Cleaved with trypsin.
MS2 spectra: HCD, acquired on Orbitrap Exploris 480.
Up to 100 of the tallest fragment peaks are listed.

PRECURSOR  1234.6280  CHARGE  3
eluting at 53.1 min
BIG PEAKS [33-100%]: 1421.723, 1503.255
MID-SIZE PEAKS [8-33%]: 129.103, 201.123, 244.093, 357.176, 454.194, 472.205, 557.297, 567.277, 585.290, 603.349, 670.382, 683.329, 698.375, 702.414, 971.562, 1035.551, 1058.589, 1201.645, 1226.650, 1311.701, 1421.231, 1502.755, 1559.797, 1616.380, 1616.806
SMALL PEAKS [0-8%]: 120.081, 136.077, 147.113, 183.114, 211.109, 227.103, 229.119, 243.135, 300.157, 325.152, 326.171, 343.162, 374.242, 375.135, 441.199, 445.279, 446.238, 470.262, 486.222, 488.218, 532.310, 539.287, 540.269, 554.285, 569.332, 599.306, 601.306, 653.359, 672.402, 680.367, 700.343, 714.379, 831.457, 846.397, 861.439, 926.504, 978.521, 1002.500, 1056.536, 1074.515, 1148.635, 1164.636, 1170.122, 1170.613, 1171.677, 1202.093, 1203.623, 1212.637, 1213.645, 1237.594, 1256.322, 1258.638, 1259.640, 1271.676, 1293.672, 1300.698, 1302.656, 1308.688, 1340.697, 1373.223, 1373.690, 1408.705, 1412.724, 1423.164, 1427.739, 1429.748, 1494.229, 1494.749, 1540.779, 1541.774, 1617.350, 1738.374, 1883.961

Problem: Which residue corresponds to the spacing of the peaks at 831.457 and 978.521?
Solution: gap=147.064; residue=phenylalanine (F); residue mass=147.068

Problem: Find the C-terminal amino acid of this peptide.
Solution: The residue is lysine (K).

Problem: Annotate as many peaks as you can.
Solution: 120.081 imm F; 129.103 y1-H2O; 136.077 imm Y; 147.113 y1; 201.123 a2; 211.109 b2-H2O; 229.119 b2; 244.093 internal-GGE; 300.157 internal-GEL; 325.152 b4-H2O; 326.171 internal-PEV; 343.162 b4; 357.176 internal-GGEL; 374.242 y3; 441.199 internal-PEVD; 445.279 y4; 454.194 b5-H2O; 472.205 b5; 532.310 y5; 554.285 internal-PEVDL; 557.297 a6; 567.277 b6-H2O; 585.290 b6; 603.349 y6; 670.382 a7; 680.367 b7-H2O; 683.329 internal-PEVDLE; 698.375 b7; 702.414 y7; 831.457 y8; 861.439 b8; 978.521 y9; 1035.551 y10; 1148.635 y11; 1258.638 y22²⁺; 1311.701 y12; 1408.705 y13-H2O; 1421.231 y25²⁺; 1421.723 y25²⁺ 13C; 1494.229 y26-NH3²⁺; 1502.755 y26²⁺; 1540.779 y14; 1541.774 y14 13C

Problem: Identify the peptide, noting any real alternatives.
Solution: EVGGELIYPEVDLEYIDKVNDYLGFEVASANLK
Confidence in the match: very high, 99%
Alternative assignments: -

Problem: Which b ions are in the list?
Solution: b2, b4, b5, b6, b7 and b8.

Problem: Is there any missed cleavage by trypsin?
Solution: n = 1; after K18.

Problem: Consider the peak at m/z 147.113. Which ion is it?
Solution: It is y1 at m/z 147.113: the last residue (K), charge 1+.